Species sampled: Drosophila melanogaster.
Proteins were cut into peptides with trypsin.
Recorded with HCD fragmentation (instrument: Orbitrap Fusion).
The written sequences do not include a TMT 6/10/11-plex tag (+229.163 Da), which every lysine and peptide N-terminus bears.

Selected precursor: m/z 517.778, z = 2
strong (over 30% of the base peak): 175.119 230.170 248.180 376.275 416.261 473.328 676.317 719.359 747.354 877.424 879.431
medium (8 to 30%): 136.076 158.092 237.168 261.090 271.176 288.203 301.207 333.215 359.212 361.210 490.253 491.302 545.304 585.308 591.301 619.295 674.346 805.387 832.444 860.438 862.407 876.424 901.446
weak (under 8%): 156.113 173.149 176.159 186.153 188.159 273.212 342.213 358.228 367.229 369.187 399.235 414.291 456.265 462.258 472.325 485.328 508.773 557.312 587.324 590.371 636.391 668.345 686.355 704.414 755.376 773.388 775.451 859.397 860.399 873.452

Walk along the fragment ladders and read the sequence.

Converting the precursor at m/z 517.778 (2+) to neutral mass gives 1033.541 Da.

y series from the C-terminal end, starting value H2O + H+ (19.018):
y1 175.119: +156.101 = R
y2 288.203: +113.084 = L/I
y? 416.261: +128.058 = a gap that may be Q, or A + G (this step gives no order)
y? 545.304: +129.043 = E
y? 674.346: +129.042 = E
Intact peptide (MH+) less the final y ion: 360.20 = M with the terminal +229.16

b series (read from the N-terminus; start 1.007, a proton):
b1 361.210: +360.203 = M with the terminal +229.16
b2 490.253: +129.043 = E
b3 619.295: +129.042 = E
b4 676.317: +57.022 = G
b5 747.354: +71.037 = A
b6 860.438: +113.084 = L/I
Step from the last b ion to MH+ less water: 156.10 = R

Matched peptide: MEEGALR. Calculated mass: 1033.543 Da. The mass differences alone cannot distinguish L from I.

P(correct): 99%
Peak identities: [(158.09, "y1-NH3"), (175.12, "y1"), (230.17, "cleaved tag"), (271.18, "y2-NH3"), (288.20, "y2"), (333.22, "a1"), (342.21, "y3-NH3"), (361.21, "b1"), (399.24, "y4-NH3"), (416.26, "y4"), (462.26, "a2"), (490.25, "b2"), (508.77, "precursor-H2O(2+)"), (545.30, "y5"), (591.30, "a3"), (619.30, "b3"), (674.35, "y6"), (676.32, "b4"), (719.36, "a5"), (747.35, "b5"), (832.44, "a6"), (860.44, "b6")]